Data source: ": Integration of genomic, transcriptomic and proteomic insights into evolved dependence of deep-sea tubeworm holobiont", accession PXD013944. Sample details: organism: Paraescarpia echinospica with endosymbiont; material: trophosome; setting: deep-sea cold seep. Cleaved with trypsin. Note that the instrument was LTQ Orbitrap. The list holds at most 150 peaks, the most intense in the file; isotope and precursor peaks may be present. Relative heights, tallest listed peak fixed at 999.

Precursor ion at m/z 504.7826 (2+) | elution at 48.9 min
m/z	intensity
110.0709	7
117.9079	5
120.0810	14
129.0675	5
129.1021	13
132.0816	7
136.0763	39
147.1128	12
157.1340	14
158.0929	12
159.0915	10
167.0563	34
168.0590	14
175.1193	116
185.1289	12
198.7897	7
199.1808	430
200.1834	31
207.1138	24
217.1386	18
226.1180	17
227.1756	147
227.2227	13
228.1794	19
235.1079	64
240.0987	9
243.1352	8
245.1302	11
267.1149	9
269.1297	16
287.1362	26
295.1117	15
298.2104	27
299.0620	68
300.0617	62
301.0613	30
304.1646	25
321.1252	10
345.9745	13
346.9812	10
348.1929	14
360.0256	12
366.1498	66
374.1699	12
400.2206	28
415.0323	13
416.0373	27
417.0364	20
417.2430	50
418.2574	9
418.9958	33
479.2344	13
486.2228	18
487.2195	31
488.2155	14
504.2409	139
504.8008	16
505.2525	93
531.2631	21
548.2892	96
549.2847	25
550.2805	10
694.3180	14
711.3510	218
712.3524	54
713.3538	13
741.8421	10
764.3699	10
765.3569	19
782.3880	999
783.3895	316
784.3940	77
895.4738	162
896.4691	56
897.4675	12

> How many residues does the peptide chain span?
Number of residues: 8.

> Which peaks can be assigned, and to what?
175.1193 (y1) | 304.1646 (y2) | 417.2430 (y3) | 548.2892 (y4) | 711.3510 (y5) | 782.3880 (y6) | 895.4738 (y7) | 227.1756 (b2) | 298.2104 (b3) | 158.0929 (y1-NH3) | 287.1362 (y2-NH3) | 400.2206 (y3-NH3) | 531.2631 (y4-NH3) | 694.3180 (y5-NH3) | 764.3699 (y6-H2O) | 765.3569 (y6-NH3) | 199.1808 (a2) | 157.1340 (int(IA-CO)) | 185.1289 (int(IA)) | 207.1138 (int(AY-CO)) | 217.1386 (int(MI-CO)) | 235.1079 (int(AY)) | 243.1352 (int(IE)) | 245.1302 (int(MI)) | 267.1149 (int(YM-CO)) | 295.1117 (int(YM)) | 348.1929 (int(IAY)) | 366.1498 (int(AYM)) | 479.2344 (int(IAYM)) | 136.0763 (immonium Y) | 200.1834 (a2 iso1) | 228.1794 (b2 iso1) | 712.3524 (y5 iso1) | 713.3538 (y5 iso2) | 783.3895 (y6 iso1) | 784.3940 (y6 iso2) | 896.4691 (y7 iso1) | 897.4675 (y7 iso2)

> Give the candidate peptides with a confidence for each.
IIAYMIER, 99%

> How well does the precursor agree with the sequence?
Compared with the calculated m/z (504.7810), the error amounts to +3.2 ppm.

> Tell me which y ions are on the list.
y1, y2, y3, y4, y5, y6 and y7.